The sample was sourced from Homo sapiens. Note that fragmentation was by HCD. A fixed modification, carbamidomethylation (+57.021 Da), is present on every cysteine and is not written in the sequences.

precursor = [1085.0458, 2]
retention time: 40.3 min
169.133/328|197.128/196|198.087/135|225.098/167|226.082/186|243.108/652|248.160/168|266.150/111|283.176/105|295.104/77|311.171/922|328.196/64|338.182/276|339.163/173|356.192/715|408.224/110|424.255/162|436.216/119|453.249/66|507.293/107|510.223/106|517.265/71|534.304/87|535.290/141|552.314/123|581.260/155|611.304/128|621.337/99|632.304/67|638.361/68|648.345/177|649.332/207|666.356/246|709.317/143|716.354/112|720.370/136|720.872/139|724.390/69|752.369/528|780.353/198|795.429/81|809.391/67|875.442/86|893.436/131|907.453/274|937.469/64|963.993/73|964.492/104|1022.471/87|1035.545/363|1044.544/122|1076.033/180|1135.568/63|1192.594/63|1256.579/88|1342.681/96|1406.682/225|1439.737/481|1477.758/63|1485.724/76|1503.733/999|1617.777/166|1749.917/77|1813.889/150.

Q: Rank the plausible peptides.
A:
1) QNLPVNPPSSLEIAQAM(+15.99)DTK	99%

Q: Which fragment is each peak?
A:
1503.733  y14
311.171  internal PVN
356.192  b3
243.108  b2
752.369  y14++
1439.737  y14-CH4SO
169.133  internal PV-CO
338.182  b3-H2O
907.453  y17++
666.356  b6
1406.682  y13
649.332  b6-NH3
780.353  y7
197.128  internal PV
226.082  b2-NH3
1076.033  precursor-H2O++
648.345  b6-H2O
339.163  b3-NH3
248.160  y2
225.098  b2-H2O
1617.777  y15
424.255  internal NLPV
581.260  y5
1813.889  y17
709.317  y6
535.290  b5-NH3
720.872  y14-CH4SO++ isotope
720.370  y14-CH4SO++
893.436  y8
611.304  internal PPSSLE
552.314  b5
436.216  b4-NH3
716.354  y7-CH4SO
408.224  internal PVNP
510.223  y4
964.492  y18++ isotope
1342.681  y13-CH4SO
534.304  b5-H2O
1485.724  y14-H2O
963.993  y18++
517.265  y5-CH4SO
638.361  a6
809.391  y15++
453.249  b4
328.196  a3
1135.568  y10

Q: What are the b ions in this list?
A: b2, b3, b4, b5 and b6.

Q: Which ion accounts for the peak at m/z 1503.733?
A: mz=1503.733; ion=y14; description=the last 14 residues (PPSSLEIAQAMDTK), charge 1+

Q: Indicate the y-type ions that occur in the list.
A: y2, y4, y5, y6, y7, y8, y10, y13, y14, y15, y17 and y18.

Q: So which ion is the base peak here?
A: It is y14 at m/z 1503.733: the last 14 residues (PPSSLEIAQAMDTK), charge 1+.